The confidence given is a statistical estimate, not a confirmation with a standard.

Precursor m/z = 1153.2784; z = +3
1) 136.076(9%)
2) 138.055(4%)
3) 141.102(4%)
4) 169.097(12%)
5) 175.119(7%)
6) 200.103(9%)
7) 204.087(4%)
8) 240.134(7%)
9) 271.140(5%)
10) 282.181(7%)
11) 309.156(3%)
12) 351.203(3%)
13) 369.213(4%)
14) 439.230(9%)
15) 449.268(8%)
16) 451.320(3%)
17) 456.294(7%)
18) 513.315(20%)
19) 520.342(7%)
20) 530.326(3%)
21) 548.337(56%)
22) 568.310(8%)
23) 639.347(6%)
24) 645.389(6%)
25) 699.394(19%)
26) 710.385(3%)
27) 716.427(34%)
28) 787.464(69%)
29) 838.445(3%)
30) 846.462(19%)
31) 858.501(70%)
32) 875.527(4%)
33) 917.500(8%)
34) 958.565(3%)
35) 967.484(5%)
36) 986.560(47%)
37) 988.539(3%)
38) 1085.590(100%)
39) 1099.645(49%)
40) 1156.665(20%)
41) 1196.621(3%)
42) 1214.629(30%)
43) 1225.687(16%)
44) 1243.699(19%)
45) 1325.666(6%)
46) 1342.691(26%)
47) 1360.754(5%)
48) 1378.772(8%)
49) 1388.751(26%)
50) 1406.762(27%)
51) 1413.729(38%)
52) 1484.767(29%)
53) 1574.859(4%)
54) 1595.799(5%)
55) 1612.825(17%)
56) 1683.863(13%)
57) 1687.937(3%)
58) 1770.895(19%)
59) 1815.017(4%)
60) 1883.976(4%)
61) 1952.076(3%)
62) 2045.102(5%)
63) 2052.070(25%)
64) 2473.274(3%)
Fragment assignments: y1 (175.12); y4 (456.29); y5 (513.32); y6 (699.39); y7 (846.46); y8 (917.50); y9 (988.54); y10 (1085.59); y11 (1214.63); y12 (1342.69); y13 (1413.73); y14 (1484.77); y15 (1612.83); y16 (1683.86); y17 (1770.90); y18 (1883.98); y20 (2052.07); b2 (449.27); b3 (548.34); b4 (645.39); b5 (716.43); b6 (787.46); b7 (858.50); b8 (986.56); b9 (1099.65); b10 (1156.67); b11 (1243.70); b12 (1406.76); b14 (1574.86); b15 (1687.94); b19 (2045.10); y11-H2O (1196.62); y12-NH3 (1325.67); y15-NH3 (1595.80); b3-H2O (530.33); b11-H2O (1225.69); b12-H2O (1388.75); a3 (520.34); a8 (958.57); a12 (1378.77); int PA-CO (141.10); int PA (169.10); int AQ (200.10); int PAA (240.13); int AAQ (271.14); int PAL (282.18); int PALS (369.21); int PAAAQ (439.23); int PALSAQ (568.31); imm(Y) (136.08)
Leading candidate: [TMTpro]-GSVPAAAQLGSYPALSAQAAQEPAAFWGPLAR
Assignment confidence: 0.99
Mods: a TMTpro tag on the N-terminus | Formula: C151[13C]7H242N40[15N]2O45 | Backbone bonds with an ion: 27 of 31 | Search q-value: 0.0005 | Order taken from the database: G1-S2, P13-A14, P29-A31

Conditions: The biological source of the sample is Rattus norvegicus. Sample details: material: hippocampus; time: young adult (8 weeks old at start); tmt mix: ethanol gavage and water gavage rats; fraction: 10. Protein digestion was performed with trypsin. Run on Q Exactive HF.